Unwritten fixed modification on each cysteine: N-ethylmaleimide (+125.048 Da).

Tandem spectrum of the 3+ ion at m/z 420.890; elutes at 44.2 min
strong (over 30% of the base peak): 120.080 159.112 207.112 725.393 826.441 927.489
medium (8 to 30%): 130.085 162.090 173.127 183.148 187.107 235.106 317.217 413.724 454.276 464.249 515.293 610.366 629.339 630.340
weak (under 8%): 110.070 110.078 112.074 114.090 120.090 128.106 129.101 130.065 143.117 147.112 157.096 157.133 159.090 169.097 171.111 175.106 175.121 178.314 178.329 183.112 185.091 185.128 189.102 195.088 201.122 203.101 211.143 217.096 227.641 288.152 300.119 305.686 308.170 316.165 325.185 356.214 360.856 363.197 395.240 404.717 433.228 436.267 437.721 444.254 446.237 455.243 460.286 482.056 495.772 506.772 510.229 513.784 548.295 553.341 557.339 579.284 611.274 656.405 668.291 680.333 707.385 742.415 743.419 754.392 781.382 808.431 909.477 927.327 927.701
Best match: FSVTTDGVHGLK
Assignment confidence: 0.99
Modified residues: none
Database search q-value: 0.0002
Neutral mass: 1259.648 Da
Residues the ladder does not order: F1-S2, G10-L11
Assigned peaks:
* 120.080 = imm. F
* 927.489 = y_9+
* 826.441 = y_8+
* 725.393 = y_7+
* 159.112 = y_3++
* 207.112 = a_2+
* 610.366 = y_6+
* 464.249 = y_9++
* 413.724 = y_8++
* 235.106 = b_2+
* 454.276 = y_4+
* 317.217 = y_3+
* 187.107 = SV internal
* 173.127 = VT-CO internal
* 130.085 = y_1-NH3+
* 455.243 = y_9-H2O++
* 404.717 = y_8-H2O++
* 110.070 = imm. H
* 203.101 = TT internal
* 201.122 = VT internal
* 175.106 = TT-CO internal
* 513.784 = y_10++
* 147.112 = y_1+
* 129.101 = y_1-H2O+
* 305.686 = y_6++
* 909.477 = y_9-H2O+
* 217.096 = b_2-H2O+
* 548.295 = y_11-H2O++
* 227.641 = y_4++
* 363.197 = y_7++
* 316.165 = b_3-H2O+
* 436.267 = y_4-H2O+
* 157.096 = GV internal
* 808.431 = y_8-H2O+
* 707.385 = y_7-H2O+
* 308.170 = HGL internal
* 185.091 = TT-H2O internal
* 183.112 = VT-H2O internal
* 553.341 = y_5+
* 169.097 = SV-H2O internal
* 288.152 = SVT internal
* 195.088 = HG internal
* 171.111 = GL internal
* 143.117 = GL-CO internal

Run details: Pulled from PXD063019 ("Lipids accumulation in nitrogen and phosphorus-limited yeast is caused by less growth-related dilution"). Species listed for the study: Yarrowia lipolytica and Rhodotorula toruloides. Protease used: trypsin. Ion dissociation was performed by HCD.